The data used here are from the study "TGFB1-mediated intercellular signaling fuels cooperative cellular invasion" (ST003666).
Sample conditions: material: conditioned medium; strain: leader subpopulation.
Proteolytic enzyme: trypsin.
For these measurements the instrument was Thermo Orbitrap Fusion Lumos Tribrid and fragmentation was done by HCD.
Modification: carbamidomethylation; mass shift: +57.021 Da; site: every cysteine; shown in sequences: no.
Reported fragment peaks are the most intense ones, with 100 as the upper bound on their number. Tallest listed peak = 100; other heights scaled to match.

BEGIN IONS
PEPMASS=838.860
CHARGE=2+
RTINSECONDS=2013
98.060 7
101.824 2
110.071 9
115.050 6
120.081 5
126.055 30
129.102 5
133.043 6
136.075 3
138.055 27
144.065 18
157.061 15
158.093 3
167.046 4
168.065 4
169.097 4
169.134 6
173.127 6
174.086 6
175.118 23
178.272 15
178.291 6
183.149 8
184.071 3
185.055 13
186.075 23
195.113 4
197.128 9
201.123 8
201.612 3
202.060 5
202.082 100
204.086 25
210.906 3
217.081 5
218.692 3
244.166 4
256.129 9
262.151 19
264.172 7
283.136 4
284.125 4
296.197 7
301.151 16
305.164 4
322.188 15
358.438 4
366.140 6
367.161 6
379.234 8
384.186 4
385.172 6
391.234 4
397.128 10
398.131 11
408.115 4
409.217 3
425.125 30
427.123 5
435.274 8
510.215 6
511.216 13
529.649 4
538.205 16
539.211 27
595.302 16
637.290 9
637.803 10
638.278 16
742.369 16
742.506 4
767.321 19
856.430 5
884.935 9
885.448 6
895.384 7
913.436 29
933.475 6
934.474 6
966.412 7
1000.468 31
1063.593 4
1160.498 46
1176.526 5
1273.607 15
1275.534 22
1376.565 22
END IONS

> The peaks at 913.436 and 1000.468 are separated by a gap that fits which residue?
The spacing comes out at 87.032. That corresponds to serine (S), residue mass 87.032.

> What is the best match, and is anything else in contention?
{"SNVTDCSGNFCLFR": 0.99}

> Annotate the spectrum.
  120.081 imm(F)
  133.043 imm(C(cam))
  158.093 y1-NH3
  173.127 int(VT-CO)
  174.086 a2
  175.118 y1
  184.071 b2-H2O
  185.055 b2-NH3
  201.123 int(VT)
  202.082 b2
  217.081 int(TD)
  283.136 b3-H2O
  284.125 b3-NH3
  301.151 b3
  305.164 y2-NH3
  322.188 y2
  384.186 b4-H2O
  385.172 b4-NH3
  435.274 y3
  595.302 y4
  742.369 y5
  913.436 y7
  1000.468 y8
  1160.498 y9
  1275.534 y10
  1376.565 y11